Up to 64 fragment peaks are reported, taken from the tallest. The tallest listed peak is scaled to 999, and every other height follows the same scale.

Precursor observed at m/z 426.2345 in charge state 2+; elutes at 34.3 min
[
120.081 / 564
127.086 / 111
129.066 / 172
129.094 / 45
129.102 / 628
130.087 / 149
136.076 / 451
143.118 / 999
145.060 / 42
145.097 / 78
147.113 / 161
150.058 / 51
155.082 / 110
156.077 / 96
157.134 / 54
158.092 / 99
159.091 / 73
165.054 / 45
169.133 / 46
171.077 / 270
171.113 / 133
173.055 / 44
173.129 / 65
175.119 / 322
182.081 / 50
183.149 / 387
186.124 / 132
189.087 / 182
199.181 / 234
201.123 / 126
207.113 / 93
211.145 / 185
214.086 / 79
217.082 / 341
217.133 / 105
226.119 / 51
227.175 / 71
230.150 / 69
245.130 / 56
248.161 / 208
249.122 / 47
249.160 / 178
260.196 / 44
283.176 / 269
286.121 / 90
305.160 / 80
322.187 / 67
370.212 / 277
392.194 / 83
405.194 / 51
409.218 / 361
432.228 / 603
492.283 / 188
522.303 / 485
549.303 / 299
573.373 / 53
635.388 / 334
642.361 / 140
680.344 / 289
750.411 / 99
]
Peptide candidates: {"TDIISFR": "99%"}
Chemical formula: C38H62N10O12 | Precursor mass error: -0.5 ppm | Matched intensity: 27% | Protein: Alanine--glyoxylate aminotransferase 2, mitochondrial (Agxt2, Q3UEG6) | Species: Mus musculus | Measured neutral mass: 850.454 Da | Order taken from the database: none
Explained peaks: 175.12 (y1+ +R); 322.19 (y2+ +F); 409.22 (y3+ +S); 522.30 (y4+ +I); 635.39 (y5+ +I); 750.41 (y6+ +D); 217.08 (b2+ +TD); 158.09 (y1-NH3+); 305.16 (y2-NH3+); 392.19 (y3-NH3+); 189.09 (a2+); 120.08 (F immonium)

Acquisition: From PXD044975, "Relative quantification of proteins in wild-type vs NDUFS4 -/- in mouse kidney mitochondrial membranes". The material is from Mus musculus. Sample conditions: material: kidney mitochondrial membranes; genotype: Ndufs4 knockout (-/-); health: Leigh syndrome model; time: age 4-5 weeks. For digestion, trypsin was used. Mass spectrometer Q Exactive HF, fragmentation HCD.